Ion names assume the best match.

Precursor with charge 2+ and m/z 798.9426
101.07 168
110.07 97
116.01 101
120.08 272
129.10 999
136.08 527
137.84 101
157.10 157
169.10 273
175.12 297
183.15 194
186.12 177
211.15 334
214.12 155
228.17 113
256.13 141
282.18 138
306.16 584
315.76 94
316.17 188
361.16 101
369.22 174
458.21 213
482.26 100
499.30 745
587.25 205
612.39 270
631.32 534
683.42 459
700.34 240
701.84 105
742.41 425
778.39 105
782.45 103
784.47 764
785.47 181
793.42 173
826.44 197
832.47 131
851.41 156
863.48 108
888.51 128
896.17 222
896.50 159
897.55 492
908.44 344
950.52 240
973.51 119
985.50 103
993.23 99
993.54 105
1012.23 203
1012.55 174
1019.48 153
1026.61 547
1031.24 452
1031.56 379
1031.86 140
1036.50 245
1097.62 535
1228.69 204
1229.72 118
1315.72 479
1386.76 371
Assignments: int(GV-28) at 129.10, int(GV) at 157.10, int(PA) at 169.10, y1 at 175.12, a2 at 183.15, b2 at 211.15, int(PAS) at 256.13, b3 at 282.18, int(ASMA) at 361.16, b4 at 369.22, int(PASMA) at 458.21, y5 at 499.30, int(PASMAE) at 587.25, y6 at 612.39, y7 at 683.42, b7 at 700.34, y15^2 at 742.41, y8 at 784.47, y9 at 897.55, b10 at 985.50, y10 at 1026.61, y11 at 1097.62, y12 at 1228.69, y13 at 1315.72, y14 at 1386.76
Top candidate: IPASMAELTALPGVAR
Confidence in the match: 90%
Close rivals: -
Formula: C70H121N19O21S
Calculated mass: 1595.8705 Da
Mass error: +0.1 ppm
Explained intensity: 53%
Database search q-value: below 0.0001
Residues the ladder does not order: P12-A15

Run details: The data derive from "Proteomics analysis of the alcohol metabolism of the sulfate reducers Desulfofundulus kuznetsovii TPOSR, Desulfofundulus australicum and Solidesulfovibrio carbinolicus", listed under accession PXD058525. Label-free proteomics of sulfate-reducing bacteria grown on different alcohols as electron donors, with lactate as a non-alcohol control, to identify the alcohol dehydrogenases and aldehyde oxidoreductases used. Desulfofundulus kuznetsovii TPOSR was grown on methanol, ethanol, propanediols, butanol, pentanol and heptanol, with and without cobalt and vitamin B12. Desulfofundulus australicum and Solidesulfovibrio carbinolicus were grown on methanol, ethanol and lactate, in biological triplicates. Sample conditions: material: cells; genotype: wild type; treatment: electron donor: ethanol; dose: 20 mM; medium: sulfate basal medium with cobalt and vitamin B12; time: mid-exponential phase. enzyme=trypsin. The peptide ions were fragmented by HCD; the mass spectrometer was Orbitrap Exploris 480.